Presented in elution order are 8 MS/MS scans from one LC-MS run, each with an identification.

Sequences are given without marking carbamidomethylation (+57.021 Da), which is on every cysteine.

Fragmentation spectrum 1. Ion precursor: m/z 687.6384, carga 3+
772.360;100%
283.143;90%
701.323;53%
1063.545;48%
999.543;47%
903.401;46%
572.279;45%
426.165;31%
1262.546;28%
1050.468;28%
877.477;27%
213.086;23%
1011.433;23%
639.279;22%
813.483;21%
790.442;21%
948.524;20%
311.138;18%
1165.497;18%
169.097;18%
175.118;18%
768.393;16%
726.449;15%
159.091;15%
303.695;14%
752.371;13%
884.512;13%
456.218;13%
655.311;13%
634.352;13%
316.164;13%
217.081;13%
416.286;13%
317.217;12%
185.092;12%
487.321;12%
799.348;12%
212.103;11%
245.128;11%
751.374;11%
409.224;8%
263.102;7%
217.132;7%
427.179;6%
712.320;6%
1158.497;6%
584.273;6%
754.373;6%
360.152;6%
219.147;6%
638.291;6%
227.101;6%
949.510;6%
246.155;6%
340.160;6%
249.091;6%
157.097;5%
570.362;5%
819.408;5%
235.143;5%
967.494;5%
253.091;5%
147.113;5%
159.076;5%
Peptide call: DEKPNQSPDFMAEYYAR (confidence 99%)
Identified fragments: 175.118 -> y1, 217.081 -> a2, 227.101 -> b4-NH3 2+, 246.155 -> y2, 340.160 -> internal PNQ, 360.152 -> internal PDF, 409.224 -> y3, 572.279 -> y4, 584.273 -> b5, 701.323 -> y5, 712.320 -> b6, 772.360 -> y6, 799.348 -> b7, 903.401 -> y7, 1011.433 -> b9, 1050.468 -> y8, 1158.497 -> b10, 1165.497 -> y9, 1262.546 -> y10

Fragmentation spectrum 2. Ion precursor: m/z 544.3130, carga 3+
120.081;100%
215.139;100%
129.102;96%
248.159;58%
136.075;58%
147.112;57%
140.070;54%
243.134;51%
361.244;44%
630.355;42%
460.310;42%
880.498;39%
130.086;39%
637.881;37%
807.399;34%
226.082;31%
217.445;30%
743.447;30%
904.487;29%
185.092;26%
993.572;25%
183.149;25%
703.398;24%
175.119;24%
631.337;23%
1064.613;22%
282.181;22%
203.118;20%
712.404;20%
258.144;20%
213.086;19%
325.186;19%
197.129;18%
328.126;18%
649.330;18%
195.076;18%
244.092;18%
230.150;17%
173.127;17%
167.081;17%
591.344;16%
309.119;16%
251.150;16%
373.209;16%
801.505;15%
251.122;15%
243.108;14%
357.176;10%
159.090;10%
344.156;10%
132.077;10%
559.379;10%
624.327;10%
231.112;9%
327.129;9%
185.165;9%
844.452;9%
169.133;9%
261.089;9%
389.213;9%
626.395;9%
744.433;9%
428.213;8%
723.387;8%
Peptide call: LENPLALHLIQNQK (confidence 99%)
Identified fragments: 129.102 -> y1-H2O, 130.086 -> y1-NH3, 147.112 -> y1, 215.139 -> a2, 243.134 -> b2, 258.144 -> y2-NH3, 282.181 -> internal PLA, 325.186 -> internal NPL, 357.176 -> b3, 389.213 -> y3, 630.355 -> y5, 637.881 -> y11 2+, 880.498 -> y7, 993.572 -> y8, 1064.613 -> y9
Probably mixed in: QDIAPVVVSACQTLK [z=3] - 244.092 -> b2, 361.244 -> y3, 428.213 -> b4, 649.330 -> y5, 807.399 -> y7

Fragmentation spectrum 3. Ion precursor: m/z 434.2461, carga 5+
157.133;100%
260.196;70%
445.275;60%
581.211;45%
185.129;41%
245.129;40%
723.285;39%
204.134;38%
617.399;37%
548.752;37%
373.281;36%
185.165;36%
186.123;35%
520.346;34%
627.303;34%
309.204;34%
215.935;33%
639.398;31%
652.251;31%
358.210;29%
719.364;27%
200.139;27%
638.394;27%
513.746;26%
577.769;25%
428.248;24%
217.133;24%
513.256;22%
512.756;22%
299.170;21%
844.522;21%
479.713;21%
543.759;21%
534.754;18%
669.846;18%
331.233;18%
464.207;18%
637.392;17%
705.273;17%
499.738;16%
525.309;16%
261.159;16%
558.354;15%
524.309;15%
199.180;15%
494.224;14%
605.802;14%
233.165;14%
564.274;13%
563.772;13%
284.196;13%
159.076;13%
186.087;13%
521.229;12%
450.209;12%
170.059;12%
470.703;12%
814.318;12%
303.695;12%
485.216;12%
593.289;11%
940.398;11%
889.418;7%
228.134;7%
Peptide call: ALVITHGHEDHIGGIPFLLK (confidence 90%)
Identified fragments: 157.133 -> a2, 185.129 -> b2, 228.134 -> internal IGG, 260.196 -> y2, 284.196 -> b3, 309.204 -> y5 2+, 358.210 -> internal IPF, 373.281 -> y3, 520.346 -> y4, 605.802 -> b11 2+, 617.399 -> y5, 719.364 -> b14 2+, 844.522 -> y8

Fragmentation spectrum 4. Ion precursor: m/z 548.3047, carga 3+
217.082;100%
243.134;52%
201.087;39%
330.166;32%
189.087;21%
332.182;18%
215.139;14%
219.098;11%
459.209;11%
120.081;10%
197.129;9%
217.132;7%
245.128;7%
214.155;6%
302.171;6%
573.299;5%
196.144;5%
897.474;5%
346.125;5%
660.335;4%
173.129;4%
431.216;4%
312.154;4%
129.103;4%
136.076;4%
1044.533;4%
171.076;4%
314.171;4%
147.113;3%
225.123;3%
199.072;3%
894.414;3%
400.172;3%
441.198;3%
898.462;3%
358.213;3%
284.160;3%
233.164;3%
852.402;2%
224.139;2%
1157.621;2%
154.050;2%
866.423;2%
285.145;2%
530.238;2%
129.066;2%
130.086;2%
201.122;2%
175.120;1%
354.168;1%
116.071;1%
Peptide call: QLPFLFGESHQVLK (confidence 90%)
Identified fragments: 120.081 -> Imm-F, 129.103 -> y1-H2O, 130.086 -> y1-NH3, 147.113 -> y1, 214.155 -> a2, 224.139 -> b2-H2O, 225.123 -> b2-NH3, 897.474 -> y8, 1044.533 -> y9, 1157.621 -> y10

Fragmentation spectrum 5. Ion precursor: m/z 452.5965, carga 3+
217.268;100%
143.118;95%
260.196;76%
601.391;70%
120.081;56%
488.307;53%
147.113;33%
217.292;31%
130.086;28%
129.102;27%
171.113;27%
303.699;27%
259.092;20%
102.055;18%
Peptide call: AVEELNVLLDIK (confidence 90%)
Identified fragments: 102.055 -> Imm-E, 129.102 -> y1-H2O, 130.086 -> y1-NH3, 143.118 -> a2, 147.113 -> y1, 171.113 -> b2, 259.092 -> internal EE, 260.196 -> y2, 488.307 -> y4, 601.391 -> y5

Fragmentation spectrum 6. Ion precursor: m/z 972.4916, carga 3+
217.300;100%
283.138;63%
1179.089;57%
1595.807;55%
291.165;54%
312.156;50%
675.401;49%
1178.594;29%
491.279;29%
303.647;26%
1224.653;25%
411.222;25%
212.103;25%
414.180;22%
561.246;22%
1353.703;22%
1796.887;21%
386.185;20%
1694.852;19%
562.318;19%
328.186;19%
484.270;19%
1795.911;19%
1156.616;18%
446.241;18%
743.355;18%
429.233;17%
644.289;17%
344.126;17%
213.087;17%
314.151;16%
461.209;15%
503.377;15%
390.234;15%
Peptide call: VVETMPNAMFTVELENGHQILATVSGK (confidence 90%)
Identified fragments: 283.138 -> internal PNA, 291.165 -> y3, 328.186 -> b3, 390.234 -> y4, 411.222 -> b4-H2O, 414.180 -> internal MPNA, 429.233 -> b4, 491.279 -> y5, 561.246 -> internal PNAMF, 562.318 -> y6, 675.401 -> y7, 1178.594 -> y22 2+, 1179.089 -> y22 2+ isotope, 1224.653 -> y12, 1353.703 -> y13, 1595.807 -> y15

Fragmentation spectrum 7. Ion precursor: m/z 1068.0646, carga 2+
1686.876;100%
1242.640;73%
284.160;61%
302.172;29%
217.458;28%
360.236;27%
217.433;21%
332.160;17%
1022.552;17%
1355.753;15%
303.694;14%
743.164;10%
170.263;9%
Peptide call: STIFPSFIGYTIAVYDGRK (confidence 90%)
Identified fragments: 284.160 -> b3-H2O, 302.172 -> b3, 332.160 -> internal FPS, 360.236 -> y3, 1022.552 -> y9, 1242.640 -> y11, 1355.753 -> y12, 1686.876 -> y15

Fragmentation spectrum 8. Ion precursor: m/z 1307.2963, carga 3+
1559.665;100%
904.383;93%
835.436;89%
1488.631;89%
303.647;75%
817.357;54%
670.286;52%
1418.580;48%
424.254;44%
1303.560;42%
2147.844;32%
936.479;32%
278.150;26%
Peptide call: VGASMYLLTPINVIVDAEEMTLAANGQDVSFNYDMK (confidence 90%)
Identified fragments: 278.150 -> y2, 424.254 -> internal PINV, 670.286 -> y5, 817.357 -> y6, 835.436 -> b8, 904.383 -> y7, 936.479 -> b9, 1303.560 -> y11, 1488.631 -> y13, 1559.665 -> y14

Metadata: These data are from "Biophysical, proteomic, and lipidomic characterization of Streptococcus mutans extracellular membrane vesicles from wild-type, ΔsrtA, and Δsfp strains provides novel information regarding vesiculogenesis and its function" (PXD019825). Sample source (organism): Streptococcus mutans serotype C. Streptococcus mutans wild type and deletion mutants of sortase A and the 4'-phosphopantetheinyl transferase Sfp were compared. These runs are the proteomes of cytoplasmic membrane preparations from each strain. The design tests how the gene deletions change the membrane proteome. Experimental condition: material: cytoplasmic membrane; medium: Terleckyj defined medium; genotype: srtA deletion. Proteolysis was carried out with trypsin. Run on Q Exactive HF.